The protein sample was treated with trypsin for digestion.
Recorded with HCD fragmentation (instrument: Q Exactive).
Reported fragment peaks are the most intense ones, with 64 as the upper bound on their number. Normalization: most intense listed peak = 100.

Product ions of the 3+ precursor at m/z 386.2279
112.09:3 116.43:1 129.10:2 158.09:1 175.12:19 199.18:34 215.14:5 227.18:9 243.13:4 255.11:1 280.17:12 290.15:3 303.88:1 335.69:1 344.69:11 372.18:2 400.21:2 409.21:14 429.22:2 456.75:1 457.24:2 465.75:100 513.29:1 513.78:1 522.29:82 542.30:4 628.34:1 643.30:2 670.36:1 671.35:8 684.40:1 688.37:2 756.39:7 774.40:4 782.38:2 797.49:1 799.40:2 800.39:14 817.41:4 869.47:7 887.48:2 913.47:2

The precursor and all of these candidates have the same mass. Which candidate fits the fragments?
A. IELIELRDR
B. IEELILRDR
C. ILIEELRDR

C, i.e. ILIEELRDR. The number of matched b and y ions is 7 for A, 6 for B and 10 for C.

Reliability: 0.99
Explained peaks: y1 (175.12); y2 (290.15); y4^2 (280.17); y5 (688.37); y5^2 (344.69); y6 (817.41); y6^2 (409.21); y7^2 (465.75); y8^2 (522.29); b2 (227.18); y1-17 (158.09); y3-17 (429.22); y4-17 (542.30); y5-18 (670.36); y5-17 (671.35); y5-18^2 (335.69); y6-18 (799.40); y6-17 (800.39); y6-18^2 (400.21); y7-17 (913.47); y7-18^2 (456.75); y7-17^2 (457.24); y8-18^2 (513.29); y8-17^2 (513.78); a2 (199.18); int. IE-28 (215.14); int. IE (243.13); int. IEE (372.18); immonium R-17 (112.09)